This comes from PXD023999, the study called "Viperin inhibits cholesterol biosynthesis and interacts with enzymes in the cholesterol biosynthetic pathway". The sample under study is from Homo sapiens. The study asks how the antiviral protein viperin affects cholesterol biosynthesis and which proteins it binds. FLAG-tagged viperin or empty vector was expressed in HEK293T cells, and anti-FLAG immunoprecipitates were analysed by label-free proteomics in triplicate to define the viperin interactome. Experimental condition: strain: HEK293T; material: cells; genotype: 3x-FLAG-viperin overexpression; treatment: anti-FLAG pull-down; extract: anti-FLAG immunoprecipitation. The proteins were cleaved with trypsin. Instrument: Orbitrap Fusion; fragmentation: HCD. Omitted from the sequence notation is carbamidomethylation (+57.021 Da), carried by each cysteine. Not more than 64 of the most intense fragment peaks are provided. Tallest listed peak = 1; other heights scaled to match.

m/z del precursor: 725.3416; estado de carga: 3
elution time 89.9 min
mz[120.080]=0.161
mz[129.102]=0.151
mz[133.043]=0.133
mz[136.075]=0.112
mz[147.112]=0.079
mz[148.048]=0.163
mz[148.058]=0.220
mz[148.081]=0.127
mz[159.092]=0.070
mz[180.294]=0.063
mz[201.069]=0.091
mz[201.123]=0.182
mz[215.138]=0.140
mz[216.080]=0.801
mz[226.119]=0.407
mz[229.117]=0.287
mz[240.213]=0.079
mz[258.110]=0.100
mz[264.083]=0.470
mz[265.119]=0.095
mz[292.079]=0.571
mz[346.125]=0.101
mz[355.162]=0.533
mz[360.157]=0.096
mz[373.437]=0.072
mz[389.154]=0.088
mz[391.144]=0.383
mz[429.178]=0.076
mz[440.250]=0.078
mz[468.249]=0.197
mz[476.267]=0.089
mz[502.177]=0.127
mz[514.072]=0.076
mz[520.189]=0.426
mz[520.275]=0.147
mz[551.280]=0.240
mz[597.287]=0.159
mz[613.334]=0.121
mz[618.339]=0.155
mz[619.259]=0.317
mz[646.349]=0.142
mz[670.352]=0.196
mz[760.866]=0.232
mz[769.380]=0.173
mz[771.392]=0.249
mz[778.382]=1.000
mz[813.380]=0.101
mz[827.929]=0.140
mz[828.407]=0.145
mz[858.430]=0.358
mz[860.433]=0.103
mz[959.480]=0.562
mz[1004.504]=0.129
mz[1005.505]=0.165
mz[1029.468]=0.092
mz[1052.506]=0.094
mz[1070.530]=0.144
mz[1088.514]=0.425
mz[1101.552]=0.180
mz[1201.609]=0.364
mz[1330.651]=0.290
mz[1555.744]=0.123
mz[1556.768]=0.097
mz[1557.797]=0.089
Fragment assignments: 147.112 y1 | 476.267 y4 | 613.334 y5 | 670.352 y6 | 771.392 y7 | 858.430 y8 | 959.480 y9 | 1088.514 y10 | 1201.609 y11 | 1330.651 y12 | 1555.744 y14 | 778.382 y14^2 | 827.929 y15^2 | 292.079 b2 | 391.144 b3 | 520.189 b4 | 619.259 b5 | 129.102 y1-H2O | 1070.530 y10-H2O | 769.380 y14-H2O^2 | 502.177 b4-H2O | 133.043 a1 | 264.083 a2 | 201.123 SL internal | 226.119 PQ internal | 229.117 VE internal | 258.110 QE internal | 355.162 PQE internal | 360.157 MVE internal | 468.249 PQEL internal | 597.287 PQELE internal
Call: CMVEVPQELETSTGHSLEK
Probability correct: 99%
Other candidates: none found
Formula: C90H148N24O34S2 | Mass error: -0.1 ppm | Intensity explained: 65% | Backbone bonds with an ion: 14 of 18 | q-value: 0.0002 | Protein: Leucine-rich repeat flightless-interacting protein 1 (LRRFIP1, Q32MZ4) | Protein positions: 456-474 | Taxon: Homo sapiens | Neutral mass: 2173.003 Da